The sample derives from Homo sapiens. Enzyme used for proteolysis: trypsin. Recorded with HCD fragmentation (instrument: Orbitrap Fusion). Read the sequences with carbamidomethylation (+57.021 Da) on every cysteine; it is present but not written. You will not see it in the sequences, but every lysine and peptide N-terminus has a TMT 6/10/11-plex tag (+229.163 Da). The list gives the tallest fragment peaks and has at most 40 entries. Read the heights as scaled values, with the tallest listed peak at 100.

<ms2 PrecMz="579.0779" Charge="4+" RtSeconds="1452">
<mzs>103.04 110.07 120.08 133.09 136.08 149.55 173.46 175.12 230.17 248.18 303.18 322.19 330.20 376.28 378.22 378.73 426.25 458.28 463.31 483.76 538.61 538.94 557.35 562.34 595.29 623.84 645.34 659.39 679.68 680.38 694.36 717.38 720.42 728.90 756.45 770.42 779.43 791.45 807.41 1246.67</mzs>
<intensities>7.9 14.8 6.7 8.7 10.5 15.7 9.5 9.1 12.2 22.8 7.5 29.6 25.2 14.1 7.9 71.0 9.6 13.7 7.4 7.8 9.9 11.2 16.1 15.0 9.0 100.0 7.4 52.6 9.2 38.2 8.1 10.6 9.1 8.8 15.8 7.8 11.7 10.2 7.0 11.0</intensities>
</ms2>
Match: RDPGVITYDLPTPPGEK [0.90]
Molecular formula: C99[13C]8H171N23[15N]2O31
Calculated mass: 2312.2782 Da
Mass error: +1.9 ppm
Backbone bonds with an ion: 7 of 16
Residues whose order the peaks leave open: R1-D9, G15-E16
Fragment assignments:
ion	m/z
imm Y	136.08
whole tag	230.17
y4²⁺	330.20
y1	376.28
y5²⁺	378.73
y3	562.34
b9²⁺	623.84
y4	659.39
b10²⁺	680.38
b11²⁺	728.90
y5	756.45
b12-H2O²⁺	770.42
b12²⁺	779.43
b9	1246.67